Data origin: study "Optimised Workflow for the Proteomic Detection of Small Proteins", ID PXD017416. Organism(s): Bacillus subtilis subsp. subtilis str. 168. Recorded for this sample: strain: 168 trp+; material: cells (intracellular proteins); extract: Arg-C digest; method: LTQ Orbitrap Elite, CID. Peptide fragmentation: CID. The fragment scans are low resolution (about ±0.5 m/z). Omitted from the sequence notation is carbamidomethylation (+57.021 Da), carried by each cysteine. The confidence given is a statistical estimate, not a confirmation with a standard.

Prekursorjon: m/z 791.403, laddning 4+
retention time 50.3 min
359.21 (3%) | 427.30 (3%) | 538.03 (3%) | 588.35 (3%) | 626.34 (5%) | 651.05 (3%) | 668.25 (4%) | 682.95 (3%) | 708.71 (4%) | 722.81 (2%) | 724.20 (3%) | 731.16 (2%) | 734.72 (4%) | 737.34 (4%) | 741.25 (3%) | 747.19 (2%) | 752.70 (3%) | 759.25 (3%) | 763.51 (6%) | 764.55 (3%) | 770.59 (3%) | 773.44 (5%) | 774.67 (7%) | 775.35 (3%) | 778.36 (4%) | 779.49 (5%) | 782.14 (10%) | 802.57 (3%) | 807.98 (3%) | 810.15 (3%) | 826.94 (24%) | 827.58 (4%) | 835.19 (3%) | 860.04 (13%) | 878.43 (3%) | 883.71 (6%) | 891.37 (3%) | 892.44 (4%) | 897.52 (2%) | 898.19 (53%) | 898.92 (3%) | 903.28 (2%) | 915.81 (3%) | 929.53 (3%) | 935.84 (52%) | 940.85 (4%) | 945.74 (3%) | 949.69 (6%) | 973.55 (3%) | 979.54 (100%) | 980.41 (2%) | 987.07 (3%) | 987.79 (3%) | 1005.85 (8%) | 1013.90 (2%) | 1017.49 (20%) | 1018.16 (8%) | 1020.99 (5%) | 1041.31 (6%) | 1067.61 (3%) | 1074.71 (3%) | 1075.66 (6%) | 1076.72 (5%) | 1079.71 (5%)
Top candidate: LNMLNVGVIKAEDFSDEKIEDLTYLHR [very high]
PTMs: none | Elemental formula: C140H224N36O45S | Share of listed intensity explained: 58% | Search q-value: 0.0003 | Species: Bacillus subtilis | Neutral mass: 3161.583 Da | Order taken from the database: G7-D21, L22-T23, Y24-R27
Assigned peaks: [(979.54, "y25+++"), (898.19, "y23+++"), (935.84, "y24+++"), (826.94, "y21+++"), (1017.49, "y26+++"), (860.04, "y22+++"), (782.14, "b21-H2O+++ or b21-NH3+++"), (802.57, "y6+"), (588.35, "y4+"), (359.21, "b3+")]